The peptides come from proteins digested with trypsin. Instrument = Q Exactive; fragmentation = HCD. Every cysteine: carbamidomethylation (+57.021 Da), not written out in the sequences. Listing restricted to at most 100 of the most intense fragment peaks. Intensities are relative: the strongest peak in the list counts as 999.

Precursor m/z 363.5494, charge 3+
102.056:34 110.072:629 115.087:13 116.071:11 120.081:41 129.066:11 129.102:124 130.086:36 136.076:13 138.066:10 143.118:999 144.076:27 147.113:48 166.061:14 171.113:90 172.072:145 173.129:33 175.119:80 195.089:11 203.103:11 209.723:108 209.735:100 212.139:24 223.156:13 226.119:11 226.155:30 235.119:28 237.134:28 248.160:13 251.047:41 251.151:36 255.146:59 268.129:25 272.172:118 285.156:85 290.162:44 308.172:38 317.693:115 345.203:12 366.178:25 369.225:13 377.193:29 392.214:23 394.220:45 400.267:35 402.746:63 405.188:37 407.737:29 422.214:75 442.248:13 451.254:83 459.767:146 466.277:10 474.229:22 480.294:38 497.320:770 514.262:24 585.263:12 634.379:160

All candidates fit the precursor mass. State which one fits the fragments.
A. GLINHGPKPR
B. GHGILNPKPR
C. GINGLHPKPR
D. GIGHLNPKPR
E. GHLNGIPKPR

Choice C (GINGLHPKPR). Matched b and y ions: 6 for A, 5 for B, 10 for C, 6 for D and 7 for E.

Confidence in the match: very strong, 99%
Identified fragments: 110.072: imm H, 143.118: a2, 144.076: internal NG-28, 171.113: b2, 172.072: internal NG, 175.119: y1, 223.156: internal LH-28, 226.155: internal PK, 235.119: internal HP, 251.151: internal LH, 255.146: y2-17, 268.129: b3-17, 272.172: y2, 285.156: b3, 308.172: internal GLH, 317.693: y5^2, 400.267: y3, 402.746: y7^2, 422.214: internal NGLH, 451.254: y8-17^2, 459.767: y8^2, 480.294: y4-17, 497.320: y4, 634.379: y5